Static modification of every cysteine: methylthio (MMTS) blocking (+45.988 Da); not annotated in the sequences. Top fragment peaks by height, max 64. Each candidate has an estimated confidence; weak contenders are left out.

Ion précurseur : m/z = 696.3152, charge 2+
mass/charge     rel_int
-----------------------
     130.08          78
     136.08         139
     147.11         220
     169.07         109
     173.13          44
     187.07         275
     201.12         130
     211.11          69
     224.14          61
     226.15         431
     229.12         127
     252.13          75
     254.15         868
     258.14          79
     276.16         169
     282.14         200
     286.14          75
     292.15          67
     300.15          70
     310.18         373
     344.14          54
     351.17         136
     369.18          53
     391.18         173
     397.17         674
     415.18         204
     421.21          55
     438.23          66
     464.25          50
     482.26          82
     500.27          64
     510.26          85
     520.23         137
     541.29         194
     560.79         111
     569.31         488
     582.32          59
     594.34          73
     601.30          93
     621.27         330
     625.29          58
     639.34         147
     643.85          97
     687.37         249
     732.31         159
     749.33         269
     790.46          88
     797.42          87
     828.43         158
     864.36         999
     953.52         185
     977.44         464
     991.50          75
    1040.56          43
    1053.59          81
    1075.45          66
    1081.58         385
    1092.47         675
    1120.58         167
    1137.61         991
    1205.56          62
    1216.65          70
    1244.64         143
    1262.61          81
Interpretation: EGLDLDQTEDEK
Estimated confidence: 0.99
Theoretical neutral mass: 1390.6100 Da | Matched intensity: 46% | Bond coverage: 10 of 11 | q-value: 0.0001
What each peak is: 130.08 y1-NH3 | 147.11 y1 | 187.07 b2 | 201.12 internal LD-CO | 229.12 internal LD | 258.14 y2-H2O | 276.16 y2 | 282.14 b3-H2O | 286.14 internal GLD | 300.15 b3 | 344.14 internal DLD | 391.18 y3 | 397.17 b4-H2O | 415.18 b4 | 510.26 b5-H2O | 520.23 y4 | 621.27 y5 | 625.29 b6-H2O | 732.31 y6-NH3 | 749.33 y6 | 864.36 y7 | 977.44 y8 | 1075.45 y9-NH3 | 1092.47 y9 | 1205.56 y10

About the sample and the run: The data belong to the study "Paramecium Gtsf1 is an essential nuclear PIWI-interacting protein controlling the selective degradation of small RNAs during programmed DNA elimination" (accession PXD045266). Taxonomy: Paramecium triaurelia. Proteins were proteolysed with trypsin. Analysis was carried out on LTQ Orbitrap Elite.